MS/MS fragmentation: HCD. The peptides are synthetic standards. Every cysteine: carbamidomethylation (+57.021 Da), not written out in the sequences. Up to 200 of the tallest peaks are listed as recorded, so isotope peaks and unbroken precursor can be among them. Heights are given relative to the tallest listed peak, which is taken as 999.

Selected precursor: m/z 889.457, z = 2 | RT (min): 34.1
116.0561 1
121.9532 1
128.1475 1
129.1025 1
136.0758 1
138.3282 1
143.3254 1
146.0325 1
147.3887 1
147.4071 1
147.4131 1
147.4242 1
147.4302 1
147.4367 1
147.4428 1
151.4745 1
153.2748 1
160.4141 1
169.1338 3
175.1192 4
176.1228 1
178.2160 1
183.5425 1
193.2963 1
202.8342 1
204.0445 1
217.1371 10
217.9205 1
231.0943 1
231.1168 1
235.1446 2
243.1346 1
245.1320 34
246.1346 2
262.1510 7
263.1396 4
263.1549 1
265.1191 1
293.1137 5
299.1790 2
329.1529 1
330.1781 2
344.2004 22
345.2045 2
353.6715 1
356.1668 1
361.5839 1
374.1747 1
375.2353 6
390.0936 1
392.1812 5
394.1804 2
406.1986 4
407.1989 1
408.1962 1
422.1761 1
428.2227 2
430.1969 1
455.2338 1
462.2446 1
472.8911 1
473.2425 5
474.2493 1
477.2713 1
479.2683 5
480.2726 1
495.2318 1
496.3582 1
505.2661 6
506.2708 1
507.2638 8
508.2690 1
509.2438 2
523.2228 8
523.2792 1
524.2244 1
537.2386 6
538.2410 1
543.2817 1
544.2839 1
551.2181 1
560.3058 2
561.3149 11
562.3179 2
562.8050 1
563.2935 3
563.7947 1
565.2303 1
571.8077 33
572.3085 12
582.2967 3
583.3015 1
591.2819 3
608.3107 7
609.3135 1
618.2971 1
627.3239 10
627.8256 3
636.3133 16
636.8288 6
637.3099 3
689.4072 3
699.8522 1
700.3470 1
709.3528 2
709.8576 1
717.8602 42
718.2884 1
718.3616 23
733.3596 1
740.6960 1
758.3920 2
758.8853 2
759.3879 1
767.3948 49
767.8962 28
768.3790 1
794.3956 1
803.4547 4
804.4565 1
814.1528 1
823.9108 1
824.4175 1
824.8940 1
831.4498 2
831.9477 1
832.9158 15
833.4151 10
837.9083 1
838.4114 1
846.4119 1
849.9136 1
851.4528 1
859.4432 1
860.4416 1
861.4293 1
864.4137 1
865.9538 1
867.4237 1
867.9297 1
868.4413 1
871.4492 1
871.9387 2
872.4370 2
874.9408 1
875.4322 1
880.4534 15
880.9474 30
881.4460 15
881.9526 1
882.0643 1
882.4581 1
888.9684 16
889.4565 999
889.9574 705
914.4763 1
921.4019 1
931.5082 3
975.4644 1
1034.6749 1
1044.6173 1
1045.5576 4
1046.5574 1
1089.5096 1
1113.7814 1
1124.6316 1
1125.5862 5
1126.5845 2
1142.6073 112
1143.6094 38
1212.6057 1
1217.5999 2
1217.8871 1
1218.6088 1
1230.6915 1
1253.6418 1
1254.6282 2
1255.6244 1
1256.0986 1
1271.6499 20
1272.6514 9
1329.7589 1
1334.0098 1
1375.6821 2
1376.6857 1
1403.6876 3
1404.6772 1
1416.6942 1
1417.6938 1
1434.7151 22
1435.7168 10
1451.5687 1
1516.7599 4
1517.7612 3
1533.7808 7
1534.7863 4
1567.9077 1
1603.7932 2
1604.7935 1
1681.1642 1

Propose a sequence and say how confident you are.
LMVYEPNQNKWISR - almost certain, 99%

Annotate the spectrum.
* 136.08 = imm Y
* 175.12 = y1
* 176.12 = y1+i
* 217.14 = a2
* 231.12 = internal-MV
* 235.14 = internal-VY-28
* 245.13 = b2
* 246.13 = b2+i
* 262.15 = y2
* 263.14 = internal-VY
* 263.15 = y2+i
* 265.12 = internal-YE-28
* 293.11 = internal-YE
* 344.20 = b3
* 345.20 = b3+i
* 375.24 = y3
* 392.18 = internal-VYE
* 394.18 = internal-MVY
* 479.27 = a4
* 480.27 = a4+i
* 507.26 = b4
* 508.27 = b4+i
* 523.22 = internal-MVYE
* 523.28 = y8(2+)
* 524.22 = internal-MVYE+i
* 561.31 = y4
* 562.32 = y4+i
* 562.81 = y9-18(2+)
* 563.29 = y9-17(2+)
* 563.79 = y9-17(2+)+i
* 571.81 = y9(2+)
* 572.31 = y9(2+)+i
* 582.30 = internal-PNQNK
* 583.30 = internal-PNQNK+i
* 608.31 = a5
* 609.31 = a5+i
* 618.30 = b5-18
* 627.32 = y10-18(2+)
* 627.83 = y10-18(2+)+i
* 636.31 = b5
* 689.41 = y5
* 709.35 = y11-17(2+)
* 709.86 = y11-17(2+)+i
* 717.86 = y11(2+)
* 718.36 = y11(2+)+i
* 733.36 = b6
* 758.39 = y12-18(2+)
* 758.89 = b12(2+)
* 759.39 = b12(2+)+i
* 767.39 = y12(2+)
* 767.90 = y12(2+)+i
* 768.38 = internal-PNQNKW
* 803.45 = y6
* 804.46 = y6+i
* 823.91 = y13-18(2+)
* 824.42 = y13-18(2+)+i
* 832.92 = y13(2+)
* 833.42 = y13(2+)+i
* 880.45 = precursor-18(2+)
* 880.95 = precursor-17(2+)
* 881.45 = precursor-17(2+)+i
* 881.95 = precursor-17(2+)+2i
* 882.46 = precursor-17(2+)+3i
* 889.46 = precursor(2+)
* 889.96 = precursor(2+)+i
* 914.48 = y7-17
* 931.51 = y7
* 975.46 = b8
* 1045.56 = y8
* 1046.56 = y8+i
* 1089.51 = b9
* 1125.59 = y9-17
* 1126.58 = y9-17+i
* 1142.61 = y9
* 1143.61 = y9+i
* 1217.60 = b10
* 1218.61 = b10+i
* 1253.64 = y10-18
* 1254.63 = y10-17
* 1255.62 = y10-17+i
* 1271.65 = y10
* 1272.65 = y10+i
* 1375.68 = a11
* 1376.69 = a11+i
* 1403.69 = b11
* 1416.69 = y11-18
* 1417.69 = y11-17
* 1434.72 = y11
* 1435.72 = y11+i
* 1516.76 = b12
* 1517.76 = b12+i
* 1533.78 = y12
* 1534.79 = y12+i
* 1603.79 = b13
* 1604.79 = b13+i